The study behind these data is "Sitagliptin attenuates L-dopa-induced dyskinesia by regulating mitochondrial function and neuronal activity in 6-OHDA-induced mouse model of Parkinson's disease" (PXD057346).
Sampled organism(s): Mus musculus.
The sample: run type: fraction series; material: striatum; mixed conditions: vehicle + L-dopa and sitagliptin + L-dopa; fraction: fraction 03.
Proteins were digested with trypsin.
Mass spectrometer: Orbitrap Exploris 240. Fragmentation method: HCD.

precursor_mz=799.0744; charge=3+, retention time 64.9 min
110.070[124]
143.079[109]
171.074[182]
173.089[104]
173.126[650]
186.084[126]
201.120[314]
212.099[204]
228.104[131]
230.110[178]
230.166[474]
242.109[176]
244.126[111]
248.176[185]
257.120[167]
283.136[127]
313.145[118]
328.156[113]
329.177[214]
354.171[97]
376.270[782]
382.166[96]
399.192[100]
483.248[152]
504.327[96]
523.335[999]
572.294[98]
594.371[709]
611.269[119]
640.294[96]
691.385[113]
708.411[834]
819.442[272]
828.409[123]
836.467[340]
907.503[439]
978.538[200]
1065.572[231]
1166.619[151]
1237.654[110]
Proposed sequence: TVQTAAANAASTAATSAAQNAFK(+229.16) (99%)
Calculated monoisotopic mass: 2394.2342 Da
Mass error: -13.7 ppm
Explained intensity: 83%
Precursor neutral mass: 2394.201 Da
Order not shown by the fragments: T1-V2, T4-A6, A7-A9, A10-A13
Assigned peaks:
* 376.27 = y1
* 523.34 = y2
* 594.37 = y3
* 708.41 = y4
* 836.47 = y5
* 907.50 = y6
* 978.54 = y7
* 1065.57 = y8
* 1166.62 = y9
* 1237.65 = y10
* 201.12 = b2
* 329.18 = b3
* 572.29 = b6
* 828.41 = b9
* 691.39 = y4-NH3
* 819.44 = y5-NH3
* 483.25 = b5-H2O
* 173.13 = a2
* 143.08 = internal-AA
* 173.09 = internal-TA
* 186.08 = internal-AN
* 212.10 = internal-QT-H2O
* 230.11 = internal-QT
* 244.13 = internal-TAA
* 257.12 = internal-AAN
* 328.16 = internal-AAAN
* 230.17 = whole tag